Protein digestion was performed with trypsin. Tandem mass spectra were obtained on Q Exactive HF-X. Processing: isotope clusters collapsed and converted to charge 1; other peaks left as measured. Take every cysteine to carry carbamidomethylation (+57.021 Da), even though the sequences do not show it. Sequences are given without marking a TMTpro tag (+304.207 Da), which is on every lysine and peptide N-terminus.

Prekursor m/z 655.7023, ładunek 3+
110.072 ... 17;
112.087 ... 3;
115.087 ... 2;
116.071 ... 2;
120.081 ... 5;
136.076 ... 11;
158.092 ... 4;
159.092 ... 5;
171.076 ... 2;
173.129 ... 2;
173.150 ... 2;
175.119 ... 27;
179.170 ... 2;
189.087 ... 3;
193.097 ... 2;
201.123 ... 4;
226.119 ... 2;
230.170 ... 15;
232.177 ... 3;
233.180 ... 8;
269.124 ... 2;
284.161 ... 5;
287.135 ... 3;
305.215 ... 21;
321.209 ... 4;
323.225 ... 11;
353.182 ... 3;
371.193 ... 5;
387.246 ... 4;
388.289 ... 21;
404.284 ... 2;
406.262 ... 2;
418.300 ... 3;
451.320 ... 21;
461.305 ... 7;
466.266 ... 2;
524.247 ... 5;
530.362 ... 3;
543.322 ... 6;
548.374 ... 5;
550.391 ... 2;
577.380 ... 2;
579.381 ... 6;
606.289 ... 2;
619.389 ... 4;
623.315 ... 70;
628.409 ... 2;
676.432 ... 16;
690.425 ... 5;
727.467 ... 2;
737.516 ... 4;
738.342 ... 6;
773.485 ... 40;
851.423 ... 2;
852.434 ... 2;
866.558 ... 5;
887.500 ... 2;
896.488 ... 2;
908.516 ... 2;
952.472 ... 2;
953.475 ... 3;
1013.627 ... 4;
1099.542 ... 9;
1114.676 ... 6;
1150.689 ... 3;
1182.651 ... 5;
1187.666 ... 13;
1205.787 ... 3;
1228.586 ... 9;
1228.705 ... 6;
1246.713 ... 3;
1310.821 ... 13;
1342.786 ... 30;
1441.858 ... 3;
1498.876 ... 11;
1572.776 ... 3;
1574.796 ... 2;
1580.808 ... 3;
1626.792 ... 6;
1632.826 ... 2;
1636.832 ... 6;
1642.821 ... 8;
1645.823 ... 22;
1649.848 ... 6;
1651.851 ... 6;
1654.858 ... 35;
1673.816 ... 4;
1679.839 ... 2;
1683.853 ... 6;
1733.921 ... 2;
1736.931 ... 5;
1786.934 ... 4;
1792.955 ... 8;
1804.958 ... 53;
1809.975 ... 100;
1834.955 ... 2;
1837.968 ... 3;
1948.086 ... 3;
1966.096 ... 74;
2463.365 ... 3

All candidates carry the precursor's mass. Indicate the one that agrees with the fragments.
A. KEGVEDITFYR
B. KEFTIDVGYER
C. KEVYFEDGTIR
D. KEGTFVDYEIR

(B)

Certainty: 0.99
Annotation: Imm-R-NH3 = 112.09; Imm-F = 120.08; Imm-Y = 136.08; y1-NH3 = 158.09; y1 = 175.12; y2-NH3 = 287.14; whole tag = 305.22; y4 = 524.25; y5-NH3 = 606.29; y5 = 623.32; b1 = 737.52; y6 = 738.34; y7 = 851.42; b2 = 866.56; y8 = 952.47; b3 = 1013.63; y9 = 1099.54; b4 = 1114.68; y10 = 1228.59; b6 = 1342.79; b7 = 1441.86; b8 = 1498.88